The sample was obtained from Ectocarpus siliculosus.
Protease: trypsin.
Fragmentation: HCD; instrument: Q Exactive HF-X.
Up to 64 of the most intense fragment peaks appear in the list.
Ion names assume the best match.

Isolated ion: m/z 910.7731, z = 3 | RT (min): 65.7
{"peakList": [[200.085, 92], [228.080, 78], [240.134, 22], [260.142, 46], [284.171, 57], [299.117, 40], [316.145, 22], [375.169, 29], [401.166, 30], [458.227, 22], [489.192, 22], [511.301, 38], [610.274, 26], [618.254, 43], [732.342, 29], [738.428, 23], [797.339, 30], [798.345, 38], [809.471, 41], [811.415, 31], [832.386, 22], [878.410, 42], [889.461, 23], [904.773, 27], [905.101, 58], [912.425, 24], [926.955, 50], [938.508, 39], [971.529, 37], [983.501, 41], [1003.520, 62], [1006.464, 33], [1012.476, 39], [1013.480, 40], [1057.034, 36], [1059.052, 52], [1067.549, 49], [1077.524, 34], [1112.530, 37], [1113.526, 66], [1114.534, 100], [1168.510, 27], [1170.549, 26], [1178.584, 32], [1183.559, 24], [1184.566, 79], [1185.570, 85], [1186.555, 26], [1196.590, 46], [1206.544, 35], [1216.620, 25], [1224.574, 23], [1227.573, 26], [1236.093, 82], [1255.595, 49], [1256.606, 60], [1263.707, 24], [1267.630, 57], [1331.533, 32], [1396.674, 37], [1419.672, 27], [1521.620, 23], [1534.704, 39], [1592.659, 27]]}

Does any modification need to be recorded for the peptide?
None.

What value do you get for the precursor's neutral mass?
Mass (neutral) 2729.297 Da, computed as (m/z − 1.00728) × 3.

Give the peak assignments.
ion	m/z
y(2) +HK	284.171
y(4) +NL	511.301
y(6) +QV	738.428
y(7) +A	809.471
y(8) +E	938.508
y(9) +E	1067.549
y(10) +E	1196.590
y(11) +A	1267.630
y(12) +E	1396.674
y(17)²⁺	926.955
y(18)²⁺ +L	983.501
y(19)²⁺ +F	1057.034
y(20)²⁺ +D	1114.534
y(21)²⁺ +Q	1178.584
y(22)²⁺ +D	1236.093
b(2) +MK	260.142
b(3) +D	375.169
b(5) +QD	618.254
b(7) +FL	878.410
b(9) +GA	1006.464
b(11) +AE	1206.544
b(13)²⁺ +KE	732.342
b(14) +A	1534.704
b(15)²⁺ +E	832.386
y(22)-NH3²⁺	1227.573
parent-H2O³⁺	904.773
parent-NH3³⁺	905.101
int(AEKE)	458.227

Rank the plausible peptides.
  MKDQDFLGAAEKEAEEEAQVNLHK 99%

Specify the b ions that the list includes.
b2, b3, b5, b7, b9, b11, b13, b14 and b15.

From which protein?
Uncharacterized protein (Esi_0020_0173, D8LI03), residues 108 to 131.